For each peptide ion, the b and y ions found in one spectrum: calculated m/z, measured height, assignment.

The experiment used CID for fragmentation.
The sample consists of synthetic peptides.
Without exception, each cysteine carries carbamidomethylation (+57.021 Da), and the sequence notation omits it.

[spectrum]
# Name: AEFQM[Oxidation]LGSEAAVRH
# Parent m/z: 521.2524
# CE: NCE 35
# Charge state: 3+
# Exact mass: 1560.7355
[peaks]
> [156.077, 2] <y1>
> [201.087, 10] <b2>
> [206.127, 1] <y3²⁺>
> [241.645, 1] <y4²⁺>
> [277.164, 2] <y5²⁺>
> [312.178, 2] <y2>
> [341.685, 1] <y6²⁺>
> [348.155, 2] <b3>
> [385.201, 1] <y7²⁺>
> [411.246, 5] <y3>
> [413.712, 7] <y8²⁺>
> [470.254, 5] <y9²⁺>
> [476.214, 2] <b4>
> [482.283, 6] <y4>
> [543.772, 9] <y10²⁺>
> [553.320, 4] <y5>
> [607.801, 14] <y11²⁺>
> [623.249, 2] <b5>
> [681.335, 98] <y12²⁺>
> [682.363, 100] <y6>
> [703.840, 9] <b13²⁺>
> [736.333, 2] <b6>
> [745.856, 2] <y13²⁺>
> [769.395, 1] <y7>
> [793.355, 1] <b7>
> [826.417, 1] <y8>
> [880.387, 1] <b8>
> [939.501, 1] <y9>
> [1009.430, 1] <b9>
> [1080.467, 1] <b10>
> [1086.536, 1] <y10>
> [1151.504, 1] <b11>
> [1214.595, 1] <y11>
> [1250.572, 1] <b12>

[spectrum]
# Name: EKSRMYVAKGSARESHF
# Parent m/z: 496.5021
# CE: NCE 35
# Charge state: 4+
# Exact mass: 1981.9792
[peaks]
> [166.086, 24] <y1>
> [167.764, 1] <b4³⁺>
> [173.092, 1] <b3²⁺>
> [249.458, 1] <y6³⁺>
> [251.143, 1] <b4²⁺>
> [258.145, 1] <b2>
> [260.114, 1] <y4²⁺>
> [265.799, 1] <b6³⁺>
> [278.468, 1] <y7³⁺>
> [297.475, 1] <y8³⁺>
> [303.145, 2] <y2>
> [316.663, 1] <b5²⁺>
> [322.501, 1] <b8³⁺>
> [338.164, 1] <y5²⁺>
> [340.174, 8] <y9³⁺>
> [363.853, 22] <y10³⁺>
> [365.199, 3] <b9³⁺>
> [384.206, 1] <b10³⁺>
> [390.177, 10] <y3>
> [396.876, 18] <y11³⁺>
> [398.195, 3] <b6²⁺>
> [445.709, 55] <y8²⁺>
> [447.729, 6] <b7²⁺>
> [451.230, 44] <y12³⁺>
> [483.247, 13] <b8²⁺>
> [501.278, 4] <b4>
> [509.757, 35] <y9²⁺>
> [519.220, 3] <y4>
> [531.944, 6] <b14³⁺>
> [545.275, 100] <y10²⁺>
> [547.295, 10] <b9²⁺>
> [560.954, 9] <b15³⁺>
> [575.955, 67] <y15³⁺>
> [594.810, 96] <y11²⁺>
> [618.653, 5] <y16³⁺>
> [619.322, 4] <b11²⁺>
> [632.318, 3] <b5>
> [654.840, 1] <b12²⁺>
> [675.321, 1] <y5>
> [676.341, 10] <y12²⁺>
> [741.862, 3] <y13²⁺>
> [746.358, 1] <y6>
> [795.382, 1] <b6>
> [833.390, 3] <y7>
> [840.928, 1] <b15²⁺>
> [890.411, 7] <y8>
> [894.450, 2] <b7>
> [965.487, 2] <b8>
> [1089.544, 1] <y10>
> [1093.582, 1] <b9>

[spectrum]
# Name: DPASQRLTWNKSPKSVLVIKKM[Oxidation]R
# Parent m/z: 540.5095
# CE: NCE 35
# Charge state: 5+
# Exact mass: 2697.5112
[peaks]
> [161.581, 1] <y2²⁺>
> [175.119, 7] <y1>
> [193.453, 1] <y4³⁺>
> [213.087, 14] <b2>
> [225.628, 2] <y3²⁺>
> [231.148, 1] <y5³⁺>
> [264.170, 1] <y6³⁺>
> [284.124, 22] <b3>
> [289.676, 2] <y4²⁺>
> [322.154, 4] <y2>
> [328.162, 7] <b6²⁺>
> [334.888, 1] <y8³⁺>
> [346.218, 4] <y5²⁺>
> [363.899, 3] <y9³⁺>
> [371.156, 9] <b4>
> [406.597, 3] <y10³⁺>
> [433.226, 23] <b11³⁺>
> [435.227, 10] <b8²⁺>
> [438.948, 15] <y11³⁺>
> [450.249, 12] <y3>
> [452.294, 12] <y7²⁺>
> [462.237, 11] <b12³⁺>
> [467.959, 25] <y12³⁺>
> [499.215, 10] <b5>
> [510.657, 21] <y13³⁺>
> [528.267, 100] <b9²⁺>
> [537.286, 1] <b14³⁺>
> [545.344, 9] <y9²⁺>
> [566.297, 7] <b15³⁺>
> [578.344, 17] <y4>
> [585.289, 8] <b10²⁺>
> [599.320, 4] <b16³⁺>
> [609.392, 16] <y10²⁺>
> [644.380, 25] <y16³⁺>
> [649.336, 61] <b11²⁺>
> [655.316, 8] <b6>
> [657.918, 27] <y11²⁺>
> [682.075, 21] <y17³⁺>
> [691.428, 6] <y5>
> [701.434, 21] <y12²⁺>
> [707.732, 5] <b19³⁺>
> [734.109, 3] <y18³⁺>
> [741.378, 5] <b13²⁺>
> [750.430, 4] <b20³⁺>
> [765.482, 5] <y13²⁺>
> [768.400, 3] <b7>
> [790.497, 3] <y6>
> [793.129, 2] <b21³⁺>
> [805.426, 5] <b14²⁺>
> [805.805, 5] <y20³⁺>
> [822.503, 3] <y14²⁺>
> [829.484, 2] <y21³⁺>
> [842.140, 1] <b22³⁺>
> [848.942, 2] <b15²⁺>
> [869.448, 2] <b8>
> [898.476, 2] <b16²⁺>
> [903.581, 1] <y7>
> [915.543, 1] <y15²⁺>
> [955.018, 2] <b17²⁺>
> [1002.649, 1] <y8>
> [1004.552, 2] <b18²⁺>
> [1022.609, 1] <y17²⁺>
> [1055.527, 1] <b9>
> [1061.094, 1] <b19²⁺>
> [1089.681, 1] <y9>
> [1100.659, 1] <y18²⁺>
> [1169.570, 1] <b10>
> [1217.776, 1] <y10>
> [1262.707, 1] <b22²⁺>
> [1297.665, 1] <b11>

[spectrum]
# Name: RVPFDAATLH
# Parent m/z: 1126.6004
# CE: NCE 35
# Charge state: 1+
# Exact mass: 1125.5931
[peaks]
> [370.208, 1] <y3>
> [441.246, 1] <y4>
> [500.298, 2] <b4>
> [512.283, 1] <y5>
> [615.325, 100] <b5>
> [627.310, 1] <y6>
> [686.362, 2] <b6>
> [757.399, 1] <b7>
> [774.378, 1] <y7>
> [858.447, 4] <b8>
> [871.431, 9] <y8>
> [970.499, 2] <y9>
> [971.531, 19] <b9>

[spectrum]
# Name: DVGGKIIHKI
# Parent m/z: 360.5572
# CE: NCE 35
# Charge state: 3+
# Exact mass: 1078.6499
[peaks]
> [132.102, 1] <y1>
> [199.132, 1] <y3²⁺>
> [215.103, 12] <b2>
> [229.124, 1] <b5²⁺>
> [255.674, 1] <y4²⁺>
> [260.197, 1] <y2>
> [272.124, 1] <b3>
> [285.666, 1] <b6²⁺>
> [312.216, 1] <y5²⁺>
> [329.146, 1] <b4>
> [342.208, 1] <b7²⁺>
> [397.256, 2] <y3>
> [404.774, 1] <y7²⁺>
> [410.737, 1] <b8²⁺>
> [433.285, 100] <y8²⁺>
> [457.241, 1] <b5>
> [474.785, 2] <b9²⁺>
> [482.819, 1] <y9²⁺>
> [510.340, 1] <y4>
> [570.325, 1] <b6>
> [623.424, 1] <y5>
> [683.409, 1] <b7>
> [751.519, 1] <y6>
> [820.468, 1] <b8>

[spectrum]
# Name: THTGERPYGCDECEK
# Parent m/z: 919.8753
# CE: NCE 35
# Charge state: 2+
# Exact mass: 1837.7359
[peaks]
> [526.226, 28] <b5>
> [565.229, 58] <y4>
> [579.216, 23] <y9²⁺>
> [580.251, 12] <b10²⁺>
> [637.765, 28] <b11²⁺>
> [682.327, 28] <b6>
> [782.301, 27] <b13²⁺>
> [800.822, 55] <y13²⁺>
> [897.308, 8] <y7>
> [942.443, 22] <b8>
> [1157.424, 35] <y9>
> [1274.522, 100] <b11>
> [1313.525, 21] <y10>
> [1403.564, 35] <b12>
> [1499.589, 32] <y12>
> [1600.637, 23] <y13>

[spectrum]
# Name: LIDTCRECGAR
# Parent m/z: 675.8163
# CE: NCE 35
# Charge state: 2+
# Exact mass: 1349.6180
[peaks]
> [227.175, 1] <b2>
> [246.156, 1] <y2>
> [303.178, 2] <y3>
> [342.202, 1] <b3>
> [374.680, 1] <y6²⁺>
> [380.195, 1] <b6²⁺>
> [443.250, 1] <b4>
> [454.695, 3] <y7²⁺>
> [463.208, 17] <y4>
> [505.219, 100] <y8²⁺>
> [553.242, 1] <b9²⁺>
> [562.732, 9] <y9²⁺>
> [592.251, 6] <y5>
> [603.281, 1] <b5>
> [619.274, 3] <y10²⁺>
> [748.352, 1] <y6>
> [759.382, 3] <b6>
> [888.424, 11] <b7>
> [908.383, 1] <y7>
> [1009.430, 1] <y8>
> [1048.455, 2] <b8>
> [1105.476, 1] <b9>
> [1124.457, 1] <y9>
> [1176.514, 15] <b10>

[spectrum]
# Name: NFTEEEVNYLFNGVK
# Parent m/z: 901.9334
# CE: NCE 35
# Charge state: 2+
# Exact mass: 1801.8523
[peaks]
> [262.119, 3] <b2>
> [303.203, 6] <y3>
> [363.166, 4] <b3>
> [417.246, 19] <y4>
> [492.209, 6] <b4>
> [527.290, 1] <y9²⁺>
> [564.314, 57] <y5>
> [621.251, 10] <b5>
> [656.333, 2] <y11²⁺>
> [677.398, 53] <y6>
> [720.854, 2] <y12²⁺>
> [750.294, 20] <b6>
> [771.378, 25] <y13²⁺>
> [840.461, 45] <y7>
> [849.362, 43] <b7>
> [954.504, 100] <y8>
> [963.405, 11] <b8>
> [1053.573, 41] <y9>
> [1126.469, 29] <b9>
> [1182.615, 35] <y10>
> [1239.553, 35] <b10>
> [1311.658, 38] <y11>
> [1386.621, 15] <b11>
> [1440.701, 20] <y12>
> [1500.664, 9] <b12>
> [1541.748, 26] <y13>
> [1557.686, 2] <b13>
> [1656.754, 15] <b14>
> [1688.817, 1] <y14>

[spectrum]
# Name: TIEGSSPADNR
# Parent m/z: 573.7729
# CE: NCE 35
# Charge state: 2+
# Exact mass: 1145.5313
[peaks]
> [175.119, 2] <y1>
> [215.139, 31] <b2>
> [286.643, 4] <y5²⁺>
> [289.162, 38] <y2>
> [330.159, 1] <y6²⁺>
> [344.182, 15] <b3>
> [373.675, 1] <y7²⁺>
> [401.203, 5] <b4>
> [402.186, 1] <y8²⁺>
> [404.189, 8] <y3>
> [466.707, 74] <y9²⁺>
> [475.226, 3] <y4>
> [488.235, 9] <b5>
> [523.249, 3] <y10²⁺>
> [659.311, 32] <y6>
> [672.320, 1] <b7>
> [743.357, 1] <b8>
> [746.343, 13] <y7>
> [803.364, 56] <y8>
> [858.384, 9] <b9>
> [932.407, 100] <y9>
> [972.427, 1] <b10>
> [1045.491, 1] <y10>

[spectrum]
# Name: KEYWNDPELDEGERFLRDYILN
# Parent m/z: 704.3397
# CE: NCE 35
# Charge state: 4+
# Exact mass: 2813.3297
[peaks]
> [211.108, 1] <b3²⁺>
> [246.145, 22] <y2>
> [258.145, 3] <b2>
> [304.147, 2] <b4²⁺>
> [359.229, 3] <y3>
> [361.169, 3] <b5²⁺>
> [397.214, 1] <y6²⁺>
> [418.682, 12] <b6²⁺>
> [421.208, 9] <b3>
> [467.209, 7] <b7²⁺>
> [508.932, 3] <y12³⁺>
> [522.292, 5] <y4>
> [527.290, 2] <y8²⁺>
> [531.730, 16] <b8²⁺>
> [547.274, 4] <y13³⁺>
> [587.929, 14] <b14³⁺>
> [588.272, 14] <b9²⁺>
> [605.341, 5] <y9²⁺>
> [607.287, 16] <b4>
> [636.951, 12] <b15³⁺>
> [637.319, 12] <y5>
> [660.334, 55] <y16³⁺>
> [674.646, 13] <b16³⁺>
> [698.373, 1] <y11²⁺>
> [710.307, 1] <b11²⁺>
> [721.330, 9] <b5>
> [726.680, 15] <b17³⁺>
> [736.690, 4] <y18³⁺>
> [738.818, 5] <b12²⁺>
> [762.894, 12] <y12²⁺>
> [765.022, 12] <b18³⁺>
> [793.420, 8] <y6>
> [803.339, 5] <b13²⁺>
> [819.377, 64] <b19³⁺>
> [820.407, 82] <y13²⁺>
> [836.357, 64] <b6>
> [876.949, 59] <y14²⁺>
> [881.389, 12] <b14²⁺>
> [906.504, 6] <y7>
> [933.410, 36] <b7>
> [941.471, 22] <y15²⁺>
> [954.924, 4] <b15²⁺>
> [989.997, 100] <y16²⁺>
> [1011.466, 1] <b16²⁺>
> [1047.510, 10] <y17²⁺>
> [1053.573, 2] <y8>
> [1062.453, 16] <b8>
> [1089.516, 1] <b17²⁺>
> [1104.532, 1] <y18²⁺>
> [1175.537, 2] <b9>
> [1197.572, 1] <y19²⁺>
> [1209.674, 1] <y9>
> [1228.561, 1] <b19²⁺>
> [1279.103, 3] <y20²⁺>
> [1285.103, 1] <b20²⁺>
> [1290.564, 1] <b10>
> [1343.625, 1] <y21²⁺>
> [1395.738, 1] <y11>
> [1419.606, 1] <b11>
> [1524.781, 1] <y12>
> [1605.670, 1] <b13>

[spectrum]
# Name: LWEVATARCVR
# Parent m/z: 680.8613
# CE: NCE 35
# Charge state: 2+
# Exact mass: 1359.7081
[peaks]
> [274.187, 3] <y2>
> [300.171, 42] <b2>
> [331.182, 2] <y5²⁺>
> [381.706, 3] <y6²⁺>
> [417.224, 6] <y7²⁺>
> [429.213, 24] <b3>
> [434.218, 16] <y3>
> [464.256, 1] <b8²⁺>
> [466.758, 100] <y8²⁺>
> [528.282, 6] <b4>
> [531.280, 15] <y9²⁺>
> [544.271, 2] <b9²⁺>
> [590.319, 3] <y4>
> [599.319, 6] <b5>
> [624.319, 17] <y10²⁺>
> [661.356, 5] <y5>
> [700.366, 2] <b6>
> [762.404, 5] <y6>
> [771.404, 3] <b7>
> [833.441, 11] <y7>
> [927.505, 13] <b8>
> [932.509, 5] <y8>
> [1061.552, 9] <y9>
> [1087.535, 8] <b9>
> [1186.604, 38] <b10>
> [1247.631, 1] <y10>

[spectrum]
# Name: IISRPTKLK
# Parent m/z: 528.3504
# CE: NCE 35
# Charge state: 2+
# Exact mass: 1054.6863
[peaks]
> [227.175, 8] <b2>
> [245.173, 3] <y4²⁺>
> [260.197, 17] <y2>
> [284.184, 1] <b5²⁺>
> [314.207, 5] <b3>
> [371.750, 7] <y6²⁺>
> [388.292, 8] <y3>
> [398.756, 9] <b7²⁺>
> [415.266, 14] <y7²⁺>
> [455.298, 89] <b8²⁺>
> [470.309, 36] <b4>
> [489.340, 5] <y4>
> [567.361, 7] <b5>
> [586.392, 22] <y5>
> [668.409, 8] <b6>
> [742.493, 3] <y6>
> [796.504, 70] <b7>
> [829.525, 45] <y7>
> [909.588, 100] <b8>
> [942.609, 2] <y8>

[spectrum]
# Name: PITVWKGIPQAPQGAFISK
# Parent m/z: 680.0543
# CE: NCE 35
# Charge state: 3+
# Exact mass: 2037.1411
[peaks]
> [211.144, 4] <b2>
> [234.145, 1] <y2>
> [247.652, 1] <y4²⁺>
> [283.171, 1] <y5²⁺>
> [312.192, 3] <b3>
> [347.229, 1] <y3>
> [375.711, 1] <y7²⁺>
> [391.732, 1] <b7²⁺>
> [411.260, 2] <b4>
> [424.237, 29] <y8²⁺>
> [448.274, 1] <b8²⁺>
> [459.756, 6] <y9²⁺>
> [494.297, 1] <y4>
> [496.800, 1] <b9²⁺>
> [560.829, 5] <b10²⁺>
> [565.334, 1] <y5>
> [572.311, 57] <y11²⁺>
> [596.348, 16] <b11²⁺>
> [597.340, 4] <b5>
> [622.356, 5] <y6>
> [644.874, 1] <b12²⁺>
> [657.364, 2] <y13²⁺>
> [708.904, 1] <b13²⁺>
> [721.412, 2] <y14²⁺>
> [725.434, 2] <b6>
> [737.414, 1] <b14²⁺>
> [750.414, 1] <y7>
> [772.933, 1] <b15²⁺>
> [782.456, 2] <b7>
> [814.451, 21] <y15²⁺>
> [846.467, 2] <b16²⁺>
> [847.467, 35] <y8>
> [895.540, 25] <b8>
> [914.509, 100] <y17²⁺>
> [918.504, 8] <y9>
> [946.525, 1] <b18²⁺>
> [971.051, 5] <y18²⁺>
> [992.593, 1] <b9>
> [1046.563, 1] <y10>
> [1120.651, 2] <b10>
> [1143.616, 5] <y11>
> [1191.688, 8] <b11>
> [1256.700, 1] <y12>
> [1313.721, 1] <y13>

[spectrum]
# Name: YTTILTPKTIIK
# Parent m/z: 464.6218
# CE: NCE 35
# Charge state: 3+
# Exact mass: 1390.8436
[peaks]
> [147.113, 1] <y1>
> [187.144, 1] <y3²⁺>
> [260.197, 1] <y2>
> [265.118, 23] <b2>
> [350.242, 3] <y6²⁺>
> [366.166, 1] <b3>
> [373.281, 1] <y3>
> [400.766, 7] <y7²⁺>
> [457.308, 3] <y8²⁺>
> [474.329, 1] <y4>
> [479.250, 1] <b4>
> [510.292, 1] <b9²⁺>
> [513.850, 12] <y9²⁺>
> [564.374, 100] <y10²⁺>
> [566.834, 2] <b10²⁺>
> [592.334, 2] <b5>
> [602.424, 1] <y5>
> [614.897, 41] <y11²⁺>
> [623.376, 2] <b11²⁺>
> [693.382, 1] <b6>
> [699.476, 3] <y6>
> [790.435, 1] <b7>
> [800.524, 2] <y7>
> [913.608, 2] <y8>
> [918.529, 1] <b8>
> [1019.577, 1] <b9>
> [1026.692, 1] <y9>
> [1132.661, 1] <b10>